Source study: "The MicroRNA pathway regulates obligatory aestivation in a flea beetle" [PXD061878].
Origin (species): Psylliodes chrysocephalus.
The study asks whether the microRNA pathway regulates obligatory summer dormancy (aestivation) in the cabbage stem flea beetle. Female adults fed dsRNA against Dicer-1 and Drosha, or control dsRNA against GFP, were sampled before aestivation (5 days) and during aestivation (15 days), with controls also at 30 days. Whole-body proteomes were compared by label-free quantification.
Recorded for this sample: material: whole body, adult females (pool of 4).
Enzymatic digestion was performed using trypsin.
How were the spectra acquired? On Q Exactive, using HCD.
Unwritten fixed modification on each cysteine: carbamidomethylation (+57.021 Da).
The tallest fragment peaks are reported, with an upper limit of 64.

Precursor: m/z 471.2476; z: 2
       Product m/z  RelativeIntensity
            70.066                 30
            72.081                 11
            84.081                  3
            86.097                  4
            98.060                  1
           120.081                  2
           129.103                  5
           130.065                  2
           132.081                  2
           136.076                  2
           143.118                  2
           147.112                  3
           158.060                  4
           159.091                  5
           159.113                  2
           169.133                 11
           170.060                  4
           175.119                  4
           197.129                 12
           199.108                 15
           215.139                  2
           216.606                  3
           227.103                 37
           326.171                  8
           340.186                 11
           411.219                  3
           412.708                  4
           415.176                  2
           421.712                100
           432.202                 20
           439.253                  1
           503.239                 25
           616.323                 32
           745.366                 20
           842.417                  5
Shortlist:
#1 VPEIAPCR (prob. 99%)
Mods: only the fixed ones | Chemical formula: C40H68N12O12S | Explained intensity: 89% | Cleavages seen: 6 of 7 | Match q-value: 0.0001 | From protein: Mitochondrial-processing peptidase subunit beta (PSYICH_LOCUS8300, A0A9P0CSJ0) | Residues: 260-267 | Residues whose order the peaks leave open: P6-C7
Peak assignments: 70.066: P immonium | 72.081: V immonium | 86.097: L/I immonium | 169.133: a2+ | 175.119: y1+ | 197.129: b2+ | 199.108: int. PE-CO | 227.103: int. PE | 326.171: b3+ | 340.186: int. PEI | 412.708: y7-H2O++ | 415.176: y3-NH3+ | 421.712: y7++ | 432.202: y3+ | 439.253: b4+ | 503.239: y4+ | 616.323: y5+ | 745.366: y6+ | 842.417: y7+